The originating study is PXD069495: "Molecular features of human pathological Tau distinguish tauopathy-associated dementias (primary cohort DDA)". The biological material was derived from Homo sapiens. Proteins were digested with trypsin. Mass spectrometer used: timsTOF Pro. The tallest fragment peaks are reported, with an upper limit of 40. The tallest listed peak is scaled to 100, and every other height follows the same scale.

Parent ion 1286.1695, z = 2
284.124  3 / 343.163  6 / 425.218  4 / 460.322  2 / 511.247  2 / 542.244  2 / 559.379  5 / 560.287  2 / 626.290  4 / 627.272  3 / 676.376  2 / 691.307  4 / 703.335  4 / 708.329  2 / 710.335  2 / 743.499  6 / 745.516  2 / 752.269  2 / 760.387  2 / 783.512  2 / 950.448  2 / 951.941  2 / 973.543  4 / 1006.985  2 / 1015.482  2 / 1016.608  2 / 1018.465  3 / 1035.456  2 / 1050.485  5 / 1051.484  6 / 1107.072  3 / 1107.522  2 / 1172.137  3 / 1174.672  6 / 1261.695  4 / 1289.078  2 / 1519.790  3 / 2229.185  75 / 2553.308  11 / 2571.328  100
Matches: {"DGGIPADPNNVFLSTGASDAIVTVLK": "very likely"}
Theoretical neutral mass: 2570.3228 Da
Precursor mass error: +0.6 ppm
Matched intensity: 78%
From protein: Alanine aminotransferase 1 (GPT, P24298)
Neutral mass: 2570.324 Da
Annotated peaks:
ion	m/z
internal PAD	284.12
b4	343.16
internal PNNV	425.22
y4	460.32
b6	511.25
y5	559.38
b7	626.29
y7	743.50
y19++	973.54
y10	1016.61
b11	1050.49
b11 isotope	1051.48
y12	1174.67
y13	1261.70
y22	2229.19
precursor	2571.33